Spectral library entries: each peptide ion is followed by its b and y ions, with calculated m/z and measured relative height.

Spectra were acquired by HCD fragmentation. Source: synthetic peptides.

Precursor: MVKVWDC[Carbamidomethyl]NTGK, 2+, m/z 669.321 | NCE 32
(147.113,70) (y1)
(204.134,80) (y2)
(231.116,140) (b2)
(305.182,70) (y3)
(359.211,80) (b3)
(419.225,60) (y4)
(458.280,380) (b4)
(554.266,509) (y9 2+)
(579.255,310) (y5)
(603.800,80) (y10 2+)
(644.359,30) (b5)
(694.282,240) (y6)
(759.386,40) (b6)
(880.362,999) (y7)
(979.430,589) (y8)
(1033.459,20) (b8)
(1107.525,280) (y9)
(1134.507,10) (b9)
(1206.594,50) (y10)

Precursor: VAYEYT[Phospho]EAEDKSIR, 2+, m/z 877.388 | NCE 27
(171.113,100) (b2)
(175.119,260) (y1)
(334.176,210) (b3)
(375.235,210) (y3)
(463.219,260) (b4)
(503.330,400) (y4)
(618.357,180) (y5)
(626.282,120) (b5)
(747.400,170) (y6)
(792.335,999) (y12 2+)
(818.437,440) (y7)
(947.479,370) (y8)
(1128.493,120) (y9)
(1251.445,80) (b10)
(1291.557,100) (y10)
(1420.599,90) (y11)

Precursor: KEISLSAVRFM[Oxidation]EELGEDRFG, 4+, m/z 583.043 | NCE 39
(223.108,90) (y2)
(258.145,140) (b2)
(286.176,60) (b5 2+)
(371.229,130) (b3)
(379.209,270) (y3)
(458.261,130) (b4)
(492.795,90) (b9 2+)
(494.236,430) (y4)
(566.330,60) (b10 2+)
(571.345,120) (b5)
(623.278,170) (y5)
(639.847,110) (b11 2+)
(658.377,50) (b6)
(680.300,999) (y6)
(704.369,110) (b12 2+)
(729.414,50) (b7)
(768.890,80) (b13 2+)
(793.384,270) (y7)

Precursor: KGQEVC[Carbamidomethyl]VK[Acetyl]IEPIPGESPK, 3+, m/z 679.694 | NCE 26
(147.113,10) (y1)
(244.166,10) (y2)
(307.661,120) (y6 2+)
(331.198,40) (y3)
(412.729,90) (y8 2+)
(477.251,40) (y9 2+)
(486.253,420) (b8 2+)
(533.793,20) (y10 2+)
(542.293,50) (b5)
(542.795,120) (b9 2+)
(607.316,70) (b10 2+)
(614.314,609) (y6)
(618.845,10) (y11 2+)
(655.842,20) (b11 2+)
(702.324,60) (b6)
(727.398,20) (y7)
(748.395,20) (y13 2+)
(801.392,190) (b7)
(824.451,999) (y8)
(953.494,280) (y9)
(971.498,370) (b8)
(1066.578,220) (y10)
(1084.582,150) (b9)
(1213.625,150) (b10)
(1423.761,10) (b12)

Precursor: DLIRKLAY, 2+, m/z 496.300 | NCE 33
(182.081,999) (y1)
(229.118,230) (b2)
(253.118,460) (y2)
(342.202,30) (b3)
(370.245,240) (b6 2+)
(382.245,130) (y6 2+)
(405.763,410) (b7 2+)
(438.787,360) (y7 2+)
(498.303,150) (b4)
(626.398,589) (b5)
(650.398,290) (y5)
(739.482,480) (b6)
(763.482,549) (y6)
(810.520,300) (b7)
(876.567,20) (y7)

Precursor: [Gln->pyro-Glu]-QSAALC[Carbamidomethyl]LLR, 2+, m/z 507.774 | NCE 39
(175.119,440) (y1)
(199.071,20) (b2)
(270.108,220) (b3)
(281.163,20) (y4 2+)
(288.203,200) (y2)
(337.705,20) (y5 2+)
(341.146,330) (b4)
(401.287,290) (y3)
(454.230,60) (b5)
(561.318,999) (y4)
(674.402,519) (y5)
(745.439,180) (y6)
(816.476,40) (y7)

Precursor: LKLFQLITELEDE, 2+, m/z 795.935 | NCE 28
(148.060,350) (y1)
(242.186,130) (b2)
(263.087,999) (y2)
(355.270,60) (b3)
(392.130,180) (y3)
(479.310,20) (b8 2+)
(505.214,150) (y4)
(543.832,80) (b9 2+)
(600.374,30) (b10 2+)
(630.397,100) (b5)
(634.257,30) (y5)
(664.895,20) (b11 2+)
(722.408,30) (b12 2+)
(735.304,100) (y6)
(743.481,170) (b6)
(848.388,30) (y7)
(856.565,270) (b7)
(957.613,80) (b8)
(961.472,10) (y8)
(1086.656,220) (b9)
(1199.740,150) (b10)
(1328.782,120) (b11)
(1443.809,30) (b12)

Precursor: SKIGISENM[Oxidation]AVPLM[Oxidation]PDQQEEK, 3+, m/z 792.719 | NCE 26
(216.134,100) (b2)
(437.201,100) (y7 2+)
(488.742,150) (b9 2+)
(499.324,100) (b5)
(510.719,100) (y8 2+)
(524.261,150) (b10 2+)
(615.787,949) (y10 2+)
(661.315,100) (y5)
(873.395,799) (y7)
(1020.430,200) (y8)
(1047.514,250) (b10)
(1133.514,50) (y9)
(1146.582,549) (b11)
(1230.567,999) (y10)

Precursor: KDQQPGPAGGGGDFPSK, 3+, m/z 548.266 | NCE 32
(147.113,50) (y1)
(234.145,70) (y2)
(244.129,30) (b2)
(250.627,30) (b4 2+)
(299.153,90) (b5 2+)
(327.664,370) (b6 2+)
(331.198,529) (y3)
(354.172,80) (y7 2+)
(376.190,120) (b7 2+)
(382.682,40) (y8 2+)
(411.193,30) (y9 2+)
(411.709,30) (b8 2+)
(440.220,20) (b9 2+)
(478.266,320) (y4)
(495.238,450) (y11 2+)
(500.246,400) (b4)
(523.749,50) (y12 2+)
(572.275,330) (y13 2+)
(593.293,70) (y5)
(597.299,10) (b5)
(636.304,70) (y14 2+)
(650.314,150) (y6)
(654.321,939) (b6)
(707.336,250) (y7)
(764.357,310) (y8)
(821.379,999) (y9)
(879.432,40) (b9)
(892.416,370) (y10)
(989.469,150) (y11)
(1046.490,50) (y12)

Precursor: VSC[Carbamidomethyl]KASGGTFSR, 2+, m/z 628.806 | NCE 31
(175.119,60) (y1)
(187.108,40) (b2)
(262.151,30) (y2)
(347.138,70) (b3)
(409.219,20) (y3)
(455.741,170) (y9 2+)
(475.233,60) (b4)
(510.267,10) (y4)
(535.756,490) (y10 2+)
(546.270,160) (b5)
(567.289,60) (y5)
(579.272,559) (y11 2+)
(624.310,280) (y6)
(633.302,50) (b6)
(711.342,689) (y7)
(782.379,999) (y8)
(910.474,280) (y9)
(1070.505,110) (y10)
(1157.537,30) (y11)